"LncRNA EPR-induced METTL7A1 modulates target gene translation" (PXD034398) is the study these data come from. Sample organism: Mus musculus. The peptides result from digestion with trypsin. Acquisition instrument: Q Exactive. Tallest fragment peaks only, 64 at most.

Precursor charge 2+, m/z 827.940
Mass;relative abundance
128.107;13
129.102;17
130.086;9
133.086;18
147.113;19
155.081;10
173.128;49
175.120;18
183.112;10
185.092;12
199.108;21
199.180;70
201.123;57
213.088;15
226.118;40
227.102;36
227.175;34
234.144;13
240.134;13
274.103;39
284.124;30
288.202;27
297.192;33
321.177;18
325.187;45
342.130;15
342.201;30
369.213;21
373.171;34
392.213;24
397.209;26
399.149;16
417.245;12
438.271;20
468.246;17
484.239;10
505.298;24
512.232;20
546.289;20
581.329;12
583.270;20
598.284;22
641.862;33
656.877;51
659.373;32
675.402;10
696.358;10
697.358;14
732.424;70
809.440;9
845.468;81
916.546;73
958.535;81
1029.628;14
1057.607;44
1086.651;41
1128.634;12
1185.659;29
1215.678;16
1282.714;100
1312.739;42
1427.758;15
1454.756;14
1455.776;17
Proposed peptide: VTGDPGAVLWLEEIR - 0.99
Elemental formula: C75H119N19O23 | Theoretical neutral mass: 1653.8726 Da | Share of listed intensity explained: 42% | Protein: IQ motif containing GTPase activating protein 3 (Iqgap3, F8VQ29) | Protein's organism: Mus musculus | Order not fixed by the main ion series: V1-T2, G3-D4, L9-W10
Assignments: 1282.71 is y11; 958.54 is y7; 201.12 is b2; 173.13 is a2; 325.19 is internal PGAV; 1057.61 is y8; 226.12 is internal PGA; 274.10 is internal TGD; 373.17 is b4; 641.86 is y11^2+; 659.37 is y5; 1185.66 is y10; 288.20 is y2; 598.28 is b7; 546.29 is y4; 438.27 is internal PGAVL; 175.12 is y1; 697.36 is b8; 1454.76 is y13; 240.13 is b3-18; 1128.63 is y9; 417.25 is y3; 183.11 is b2-18